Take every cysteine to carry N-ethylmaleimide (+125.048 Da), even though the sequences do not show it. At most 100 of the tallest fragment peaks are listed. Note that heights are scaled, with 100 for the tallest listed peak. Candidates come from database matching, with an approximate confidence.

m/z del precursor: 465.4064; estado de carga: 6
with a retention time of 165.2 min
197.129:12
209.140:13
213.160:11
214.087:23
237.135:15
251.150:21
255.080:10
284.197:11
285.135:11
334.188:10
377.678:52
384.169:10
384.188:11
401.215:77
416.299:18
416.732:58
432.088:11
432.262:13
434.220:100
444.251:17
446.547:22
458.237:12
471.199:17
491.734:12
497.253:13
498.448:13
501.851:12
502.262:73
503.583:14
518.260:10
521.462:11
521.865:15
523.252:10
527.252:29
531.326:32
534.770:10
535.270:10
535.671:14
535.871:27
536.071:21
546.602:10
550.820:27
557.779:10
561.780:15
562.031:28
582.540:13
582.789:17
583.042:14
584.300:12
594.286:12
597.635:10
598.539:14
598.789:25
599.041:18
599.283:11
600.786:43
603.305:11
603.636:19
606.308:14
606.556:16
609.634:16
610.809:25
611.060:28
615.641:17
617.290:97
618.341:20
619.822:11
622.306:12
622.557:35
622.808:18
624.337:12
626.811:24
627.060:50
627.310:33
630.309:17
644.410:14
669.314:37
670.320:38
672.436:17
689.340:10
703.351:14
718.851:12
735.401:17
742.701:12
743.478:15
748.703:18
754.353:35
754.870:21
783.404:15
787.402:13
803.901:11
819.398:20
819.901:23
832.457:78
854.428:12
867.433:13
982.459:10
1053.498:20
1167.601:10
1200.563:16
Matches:
  IAVLM[Oxidation]HVYHTVAVHFADLHDTPER: 0.99
Chemical formula: C126H191N35O35S | Mass error: -0.5 ppm | Intensity explained: 37% | Bonds covered: 15 of 23 | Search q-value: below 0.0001 | From protein: Acetyl-CoA carboxylase, isoform A (Acc, A1Z784) | Order taken from the database: I1-V3, L4-M5, H6-Y8, V11-A12, P22-R24
Identified fragments: 284.197 -> b3, 377.678 -> y6++, 384.169 -> internal-M[Oxidation]HV, 384.188 -> y3-NH3, 401.215 -> y3, 434.220 -> y7++, 446.547 -> y11+++, 471.199 -> internal-HFAD, 491.734 -> y8++, 497.253 -> internal-VLM[Oxidation]H, 502.262 -> y4, 527.252 -> y9++, 599.283 -> y5-H2O, 600.786 -> y10++, 615.641 -> y16+++, 617.290 -> y5, 669.314 -> y11++, 718.851 -> y12++, 748.703 -> y19+++, 754.353 -> y6, 803.901 -> y14++, 854.428 -> y15++, 867.433 -> y7, 982.459 -> y8, 1053.498 -> y9, 1200.563 -> y10

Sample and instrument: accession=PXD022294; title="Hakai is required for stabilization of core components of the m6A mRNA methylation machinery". Derived from Drosophila melanogaster. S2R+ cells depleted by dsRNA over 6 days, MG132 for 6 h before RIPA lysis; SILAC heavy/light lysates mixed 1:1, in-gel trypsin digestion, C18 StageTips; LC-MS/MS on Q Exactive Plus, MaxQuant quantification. Recorded for this sample: strain: S2R+; material: cells; genotype: control knockdown (lacZ dsRNA). Enzymatic digestion was performed using trypsin. Instrument: Q Exactive Plus (fragmentation by HCD).